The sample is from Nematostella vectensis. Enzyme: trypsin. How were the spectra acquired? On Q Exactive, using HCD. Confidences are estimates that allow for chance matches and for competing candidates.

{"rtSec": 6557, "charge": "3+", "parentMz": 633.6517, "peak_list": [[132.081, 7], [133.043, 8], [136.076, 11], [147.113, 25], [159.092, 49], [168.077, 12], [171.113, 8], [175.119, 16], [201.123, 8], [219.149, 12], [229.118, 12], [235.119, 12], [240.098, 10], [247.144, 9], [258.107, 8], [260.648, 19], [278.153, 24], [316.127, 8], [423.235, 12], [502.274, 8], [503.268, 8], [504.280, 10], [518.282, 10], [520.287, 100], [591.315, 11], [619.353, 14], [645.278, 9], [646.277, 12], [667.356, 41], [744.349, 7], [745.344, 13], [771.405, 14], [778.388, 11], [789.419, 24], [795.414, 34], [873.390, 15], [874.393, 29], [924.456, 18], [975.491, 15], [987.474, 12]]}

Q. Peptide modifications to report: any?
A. None to report.

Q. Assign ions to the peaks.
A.
ion	m/z
imm. W	159.09
y(1)	175.12
IS internal	201.12
DI internal	229.12
EQ-H2O internal	240.10
EQ internal	258.11
y(4)²⁺	260.65
WE internal	316.13
y(3)	423.24
y(4)-H2O	502.27
b(4)	504.28
y(4)	520.29
b(5)	591.32
y(5)	667.36
b(7)-H2O	771.41
y(6)-NH3	778.39
b(7)	789.42
y(6)	795.41
y(7)	924.46
b(8)	975.49

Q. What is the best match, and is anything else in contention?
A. KFDISPTWEQFPTFR 99%

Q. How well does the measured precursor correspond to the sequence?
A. The computed m/z is 633.6527; the error is therefore -1.6 ppm.

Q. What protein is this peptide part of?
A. NADH dehydrogenase [ubiquinone] iron-sulfur protein 3, mitochondrial (NEMVEDRAFT_v1g25207, A7SGV0), residues 175 to 189 (other genes whose proteins hold it: 1).